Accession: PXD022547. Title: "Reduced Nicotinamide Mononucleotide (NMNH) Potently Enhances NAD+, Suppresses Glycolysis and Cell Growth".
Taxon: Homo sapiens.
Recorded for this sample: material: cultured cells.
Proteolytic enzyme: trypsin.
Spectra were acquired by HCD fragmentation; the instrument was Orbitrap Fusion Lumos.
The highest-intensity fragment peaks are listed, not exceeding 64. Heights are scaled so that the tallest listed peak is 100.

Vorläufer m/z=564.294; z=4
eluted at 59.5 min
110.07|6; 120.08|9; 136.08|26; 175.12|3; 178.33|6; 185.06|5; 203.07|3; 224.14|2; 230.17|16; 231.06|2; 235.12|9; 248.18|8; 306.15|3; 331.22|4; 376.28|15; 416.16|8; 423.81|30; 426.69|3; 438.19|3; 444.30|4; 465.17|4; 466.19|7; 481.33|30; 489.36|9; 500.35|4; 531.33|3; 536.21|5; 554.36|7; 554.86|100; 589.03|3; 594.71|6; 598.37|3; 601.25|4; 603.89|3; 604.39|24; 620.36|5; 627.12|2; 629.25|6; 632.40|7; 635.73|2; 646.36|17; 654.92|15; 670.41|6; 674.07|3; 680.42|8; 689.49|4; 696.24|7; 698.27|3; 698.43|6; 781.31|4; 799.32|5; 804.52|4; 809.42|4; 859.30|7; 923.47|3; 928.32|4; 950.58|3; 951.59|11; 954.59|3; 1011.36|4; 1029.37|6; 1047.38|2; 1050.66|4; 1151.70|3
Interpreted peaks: {"imm. H": 110.07, "imm. F": 120.08, "imm. Y": 136.08, "a(2)": 203.07, "whole tag": 230.17, "b(2)": 231.06, "internal PH": 235.12, "internal PHA": 306.15, "y(1)": 376.28, "y(3)++": 423.81, "b(4)": 465.17, "internal PHAC[+57.0215]": 466.19, "y(4)++": 481.33, "y(2)": 489.36, "b(5)": 536.21, "y(5)++": 554.86, "y(6)++": 604.39, "internal FDK[+229.1629]": 620.36, "internal PHAC[+57.0215]Y": 629.25, "y(7)++": 654.92, "b(6)": 696.24, "y(8)++": 698.43, "b(7)": 859.30, "b(8)-H2O": 928.32, "b(9)-H2O": 1029.37, "b(9)": 1047.38}
First choice: DDPHAC[+57.0215]YSTVFDK[+229.1629]LK[+229.1629] (confidence 99%)
Elemental formula: C95[13C]8H158N22[15N]2O30S
Theoretical neutral mass: 2253.1505 Da
Share of listed intensity explained: 66%
Bonds covered: 12 of 14
Protein's organism: Bos taurus
Precursor neutral mass: 2253.147 Da